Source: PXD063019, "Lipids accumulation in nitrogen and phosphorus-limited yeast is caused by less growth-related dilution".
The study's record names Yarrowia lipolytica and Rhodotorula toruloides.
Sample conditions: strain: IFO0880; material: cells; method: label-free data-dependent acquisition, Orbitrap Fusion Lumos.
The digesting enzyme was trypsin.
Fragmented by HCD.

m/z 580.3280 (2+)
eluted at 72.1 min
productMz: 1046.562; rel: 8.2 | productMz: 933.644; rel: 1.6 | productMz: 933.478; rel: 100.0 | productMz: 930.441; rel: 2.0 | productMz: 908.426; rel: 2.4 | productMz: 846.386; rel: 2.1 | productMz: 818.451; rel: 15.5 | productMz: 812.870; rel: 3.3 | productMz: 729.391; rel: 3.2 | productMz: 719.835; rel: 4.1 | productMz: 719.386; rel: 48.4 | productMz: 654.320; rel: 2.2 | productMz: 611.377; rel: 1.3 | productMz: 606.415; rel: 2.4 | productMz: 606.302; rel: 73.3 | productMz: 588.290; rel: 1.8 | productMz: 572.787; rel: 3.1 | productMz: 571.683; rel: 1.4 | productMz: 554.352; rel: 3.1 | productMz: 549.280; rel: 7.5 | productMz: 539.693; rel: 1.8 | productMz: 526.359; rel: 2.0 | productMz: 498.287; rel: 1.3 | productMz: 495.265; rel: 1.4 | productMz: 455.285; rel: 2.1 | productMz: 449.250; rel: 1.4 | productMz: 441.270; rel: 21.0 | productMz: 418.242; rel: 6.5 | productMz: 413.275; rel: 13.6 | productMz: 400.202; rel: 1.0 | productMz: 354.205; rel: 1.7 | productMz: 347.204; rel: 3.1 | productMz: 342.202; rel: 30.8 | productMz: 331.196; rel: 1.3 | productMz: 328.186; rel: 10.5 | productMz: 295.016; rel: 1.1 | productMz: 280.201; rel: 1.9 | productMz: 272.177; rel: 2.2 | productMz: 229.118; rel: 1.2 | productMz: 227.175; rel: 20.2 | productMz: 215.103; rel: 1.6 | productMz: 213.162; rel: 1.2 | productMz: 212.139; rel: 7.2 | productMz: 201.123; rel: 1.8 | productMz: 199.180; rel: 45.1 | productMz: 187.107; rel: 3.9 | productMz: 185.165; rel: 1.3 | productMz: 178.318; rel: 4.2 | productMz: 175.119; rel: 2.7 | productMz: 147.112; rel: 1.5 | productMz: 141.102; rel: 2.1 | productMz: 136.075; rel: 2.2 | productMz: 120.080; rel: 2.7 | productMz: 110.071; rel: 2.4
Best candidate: IIDVLGMATAR
Reliability: confident, 99%
Modifications: none; Intensity explained: 86%; Bonds covered: 9 of 10; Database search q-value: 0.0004; Precursor neutral mass: 1158.641 Da; Order taken from the database: T9-A10
Assignments: 175.119 y1; 347.204 y3; 418.242 y4; 549.280 y5; 606.302 y6; 719.386 y7; 818.451 y8; 933.478 y9; 1046.562 y10; 227.175 b2; 342.202 b3; 441.270 b4; 554.352 b5; 611.377 b6; 588.290 y6-H2O; 199.180 a2; 413.275 a4; 526.359 a5; 187.107 DV-CO internal; 201.123 ID-CO internal; 215.103 DV internal; 229.118 ID internal; 328.186 IDV internal